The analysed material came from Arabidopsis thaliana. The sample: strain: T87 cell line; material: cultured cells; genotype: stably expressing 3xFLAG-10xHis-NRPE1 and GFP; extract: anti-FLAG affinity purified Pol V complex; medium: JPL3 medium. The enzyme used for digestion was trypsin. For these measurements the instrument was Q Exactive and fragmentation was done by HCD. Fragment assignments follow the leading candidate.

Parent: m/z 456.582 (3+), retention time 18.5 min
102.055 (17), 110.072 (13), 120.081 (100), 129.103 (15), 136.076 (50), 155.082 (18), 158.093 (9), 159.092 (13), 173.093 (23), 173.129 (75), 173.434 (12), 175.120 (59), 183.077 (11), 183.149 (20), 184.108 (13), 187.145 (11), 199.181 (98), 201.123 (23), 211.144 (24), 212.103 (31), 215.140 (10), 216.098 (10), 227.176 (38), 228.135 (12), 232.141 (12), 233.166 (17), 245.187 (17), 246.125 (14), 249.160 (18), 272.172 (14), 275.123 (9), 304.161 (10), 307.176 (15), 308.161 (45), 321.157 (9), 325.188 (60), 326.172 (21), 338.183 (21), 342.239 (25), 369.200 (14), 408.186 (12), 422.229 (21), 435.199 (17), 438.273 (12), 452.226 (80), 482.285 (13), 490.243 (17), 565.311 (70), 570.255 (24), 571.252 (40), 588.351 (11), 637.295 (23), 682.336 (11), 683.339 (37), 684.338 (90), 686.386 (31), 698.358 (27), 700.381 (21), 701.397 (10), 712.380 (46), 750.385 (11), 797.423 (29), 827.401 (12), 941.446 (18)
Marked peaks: 102.055 (imm E), 110.072 (imm H), 158.093 (y1-NH3), 173.129 (a2), 175.120 (y1), 201.123 (b2), 232.141 (y2), 369.200 (y3), 482.285 (y4), 698.358 (y6), 827.401 (y7), 941.446 (y8)
Match: SLILNESELHGR
Estimated probability: 0.98
Next best: none found
Cleavages seen: 8 of 11
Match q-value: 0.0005
Peptide ends: one end was not made by the enzyme
Order not shown by the fragments: S1-L2, S7-E8